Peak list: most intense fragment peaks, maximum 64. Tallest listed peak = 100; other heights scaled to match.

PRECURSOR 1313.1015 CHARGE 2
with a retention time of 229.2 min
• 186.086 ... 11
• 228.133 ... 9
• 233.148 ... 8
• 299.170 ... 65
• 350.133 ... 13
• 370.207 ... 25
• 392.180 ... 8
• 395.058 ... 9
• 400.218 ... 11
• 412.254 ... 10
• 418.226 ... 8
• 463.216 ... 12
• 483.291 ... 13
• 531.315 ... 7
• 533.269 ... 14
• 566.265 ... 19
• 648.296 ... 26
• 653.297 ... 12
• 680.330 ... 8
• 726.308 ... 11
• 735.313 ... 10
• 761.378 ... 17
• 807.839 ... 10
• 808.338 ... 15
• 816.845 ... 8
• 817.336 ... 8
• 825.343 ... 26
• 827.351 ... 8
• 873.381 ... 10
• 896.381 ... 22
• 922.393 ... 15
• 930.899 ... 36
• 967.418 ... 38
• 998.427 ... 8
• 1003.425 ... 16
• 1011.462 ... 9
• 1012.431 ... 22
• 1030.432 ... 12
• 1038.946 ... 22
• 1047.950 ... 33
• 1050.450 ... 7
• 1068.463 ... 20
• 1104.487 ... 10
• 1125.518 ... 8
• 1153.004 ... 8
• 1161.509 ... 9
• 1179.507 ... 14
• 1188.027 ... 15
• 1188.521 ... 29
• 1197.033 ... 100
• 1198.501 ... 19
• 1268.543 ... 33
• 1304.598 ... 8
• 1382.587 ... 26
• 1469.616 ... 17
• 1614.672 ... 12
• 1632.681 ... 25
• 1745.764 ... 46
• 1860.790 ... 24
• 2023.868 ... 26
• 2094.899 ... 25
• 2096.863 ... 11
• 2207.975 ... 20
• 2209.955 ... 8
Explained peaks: y2 233.148, y4 418.226, y5 531.315, b5 566.265, b6 653.297, b8 825.343, b9 896.381, b10 967.418, b11 1068.463, b13 1268.543, b14 1382.587, b15 1469.616, b15++ 735.313, b16 1632.681, b16++ 816.845, b17 1745.764, b17++ 873.381, b18 1860.790, b18++ 930.899, b19 2023.868, b19++ 1012.431, b20 2094.899, b20++ 1047.950, b21 2207.975, b21++ 1104.487, b22++ 1161.509, b23++ 1197.033, y4-H2O 400.218, b11-H2O 1050.450, b12-H2O 1179.507, b15-H2O++ 726.308, b16-H2O 1614.672, b16-H2O++ 807.839, b16-NH3++ 808.338, b18-NH3++ 922.393, b19-H2O++ 1003.425, b20-H2O++ 1038.946, b22-NH3++ 1153.004, b23-H2O++ 1188.027, b23-NH3++ 1188.521, precursor-NH3++ 1304.598, internal AN 186.086, internal IN 228.133, internal AIN 299.170, internal DYA 350.133, internal AINA 370.207, internal YID 392.180, internal INAL 412.254, internal IDYA 463.216
What it could be:
1) SNH(cam)GLSGDAATEANSYIDYAINALT	60%
2) none of these	40%
Observed mass: 2624.188 Da

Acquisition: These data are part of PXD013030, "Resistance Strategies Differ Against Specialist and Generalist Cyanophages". Sample details: organism: Synechococcus; treatment: cyanophage infection. Proteins were cut into peptides with trypsin. Tandem mass spectra were obtained on Q Exactive by means of HCD fragmentation.